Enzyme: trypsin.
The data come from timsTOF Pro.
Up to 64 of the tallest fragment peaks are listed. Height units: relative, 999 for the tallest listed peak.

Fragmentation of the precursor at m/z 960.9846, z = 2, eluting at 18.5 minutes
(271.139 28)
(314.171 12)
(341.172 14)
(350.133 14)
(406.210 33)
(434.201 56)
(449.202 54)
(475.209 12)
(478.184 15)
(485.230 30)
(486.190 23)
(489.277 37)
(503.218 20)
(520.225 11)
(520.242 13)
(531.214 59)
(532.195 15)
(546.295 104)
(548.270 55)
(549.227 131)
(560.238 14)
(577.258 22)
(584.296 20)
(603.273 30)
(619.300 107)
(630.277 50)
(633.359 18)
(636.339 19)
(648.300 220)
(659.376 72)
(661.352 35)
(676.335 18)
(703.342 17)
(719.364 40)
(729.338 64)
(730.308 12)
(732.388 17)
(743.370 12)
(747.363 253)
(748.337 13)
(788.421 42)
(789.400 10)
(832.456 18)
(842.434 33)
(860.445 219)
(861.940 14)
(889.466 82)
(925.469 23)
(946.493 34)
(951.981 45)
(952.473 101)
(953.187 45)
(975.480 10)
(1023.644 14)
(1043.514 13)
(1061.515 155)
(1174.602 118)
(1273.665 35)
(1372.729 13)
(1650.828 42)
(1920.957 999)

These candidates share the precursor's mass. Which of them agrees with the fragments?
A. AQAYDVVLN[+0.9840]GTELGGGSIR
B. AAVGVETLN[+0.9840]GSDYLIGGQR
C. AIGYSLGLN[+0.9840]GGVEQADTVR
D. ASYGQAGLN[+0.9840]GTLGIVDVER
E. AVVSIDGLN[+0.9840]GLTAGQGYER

(A)

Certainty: 0.99
What each peak is: 489.277 [y_5+], 546.295 [y_6+], 659.376 [y_7+], 788.421 [y_8+], 889.466 [y_9+], 946.493 [y_10+], 1061.515 [y_11+], 1174.602 [y_12+], 1273.665 [y_13+], 1372.729 [y_14+], 1650.828 [y_16+], 925.469 [y_18++], 271.139 [b_3+], 434.201 [b_4+], 549.227 [b_5+], 648.300 [b_6+], 747.363 [b_7+], 860.445 [b_8+], 975.480 [b_9+], 1043.514 [y_11-H2O+], 531.214 [b_5-H2O+], 532.195 [b_5-NH3+], 630.277 [b_6-H2O+], 842.434 [b_8-H2O+], 719.364 [a_7+], 832.456 [a_8+], 951.981 [precursor-H2O++], 952.473 [precursor-NH3++], 1920.957 [precursor+], 314.171 [internal DVV], 350.133 [internal AYD], 449.202 [internal AYDV]